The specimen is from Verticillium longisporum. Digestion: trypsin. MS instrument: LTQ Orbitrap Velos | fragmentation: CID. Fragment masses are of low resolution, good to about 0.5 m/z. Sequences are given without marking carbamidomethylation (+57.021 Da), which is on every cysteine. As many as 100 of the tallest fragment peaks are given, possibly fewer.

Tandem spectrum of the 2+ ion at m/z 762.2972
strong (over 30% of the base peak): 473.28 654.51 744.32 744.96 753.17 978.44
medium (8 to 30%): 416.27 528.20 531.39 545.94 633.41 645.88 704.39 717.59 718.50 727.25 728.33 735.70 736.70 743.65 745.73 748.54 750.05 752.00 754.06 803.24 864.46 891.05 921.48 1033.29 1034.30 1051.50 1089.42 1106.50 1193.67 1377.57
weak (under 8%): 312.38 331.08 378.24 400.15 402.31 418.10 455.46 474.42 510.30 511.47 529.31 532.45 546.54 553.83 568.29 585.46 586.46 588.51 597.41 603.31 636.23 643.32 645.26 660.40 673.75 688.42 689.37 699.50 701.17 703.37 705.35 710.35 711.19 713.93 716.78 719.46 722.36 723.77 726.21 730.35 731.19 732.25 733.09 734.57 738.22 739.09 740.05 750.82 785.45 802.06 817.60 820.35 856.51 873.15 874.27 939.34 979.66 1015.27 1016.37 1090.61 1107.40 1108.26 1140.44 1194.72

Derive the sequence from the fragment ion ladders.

Given a precursor m/z of 762.2972 and a charge of 2+, the neutral mass equals 1522.580 Da.

y series, C-terminal end first, starting from the mass of water plus a proton (19.018):
y(n) 416.27: +397.25 = an unresolved gap
y(n) 473.28: +57.01 = G
y(n) 633.41: +160.13 = C(+57.02)
y(n) 704.39: +70.98 = A
y(n) 864.46: +160.07 = C(+57.02)
y(n) 921.48: +57.02 = G
y(n) 978.44: +56.96 = G
y(n) 1106.50: +128.06 = K/Q
y(n) 1193.67: +87.17 = S
From the last y ion to the intact peptide (MH+): 329.92 = an unresolved gap

b ions read from the N-terminal end; the starting point is a proton (1.007):
b(n) 603.31: +602.30 = an unresolved gap
b(n) 660.40: +57.09 = G
b(n) 820.35: +159.95 = C(+57.02)
b(n) 1051.50: +231.15 = possibly A + C(+57.02) (order not shown)
b(n) 1377.57: +326.07 = possibly Y + Y
From: last b ion; to: whole peptide (MH+ - H2O); difference: 128.01 = K/Q

b 1377.57 plus y 416.27 differs from the neutral mass plus two protons by 269.25 = possibly L/I + R (order not shown)

That gives [329.92]S(K/Q)GGCACG[269.25](K/Q); these steps do not settle the rest.

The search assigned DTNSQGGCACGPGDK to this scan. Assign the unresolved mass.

DTN weighs 330.118, for the gap of 329.92.
PGD weighs 269.101, for the gap of 269.25.
Calculated mass 1522.578 Da; observed 1522.580 Da.

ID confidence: secure
Fragment matches:
y_4: 416.27
y_5 +G: 473.28
y_6 +C: 633.41
y_7 +A: 704.39
y_8 +C: 864.46
y_9 +G: 921.48
y_10 +G: 978.44
y_11 +Q: 1106.50
y_11^2: 553.83
y_12 +S: 1193.67
y_13^2 +N: 654.51
b_6: 603.31
b_7 +G: 660.40
b_8 +C: 820.35
b_10 +AC: 1051.50
b_14: 1377.57
y_11-NH3: 1089.42
b_4-H2O: 400.15
b_5-H2O: 528.20
b_7-NH3: 643.32
b_8-NH3: 803.24
b_10-NH3: 1034.30
prec-H2O^2: 753.17
y_5 M+1: 474.42
y_7 M+1: 705.35
y_11-NH3 M+1: 1090.61
y_11 M+1: 1107.40
y_12 M+1: 1194.72